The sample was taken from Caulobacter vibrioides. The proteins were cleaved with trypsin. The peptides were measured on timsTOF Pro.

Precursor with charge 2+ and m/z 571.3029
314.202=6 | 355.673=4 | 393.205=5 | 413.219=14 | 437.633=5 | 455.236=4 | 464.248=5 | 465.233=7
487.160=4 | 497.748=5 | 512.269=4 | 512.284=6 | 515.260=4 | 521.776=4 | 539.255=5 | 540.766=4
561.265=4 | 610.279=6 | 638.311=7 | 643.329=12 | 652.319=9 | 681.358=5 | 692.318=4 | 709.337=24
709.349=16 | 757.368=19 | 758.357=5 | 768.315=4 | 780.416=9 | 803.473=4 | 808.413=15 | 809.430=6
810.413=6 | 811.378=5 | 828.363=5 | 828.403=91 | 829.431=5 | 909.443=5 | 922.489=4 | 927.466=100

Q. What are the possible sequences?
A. {"TLVANMVHGVT": "firm, 99%"}

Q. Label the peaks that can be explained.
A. 927.466: y9, 828.403: y8, 757.368: y7, 413.219: y4, 643.329: y6, 314.202: b3, 512.284: y5, 811.378: y8-NH3, 909.443: y9-H2O, 464.248: y9++, 512.269: y10-NH3++, 455.236: y9-H2O++

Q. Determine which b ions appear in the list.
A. b3.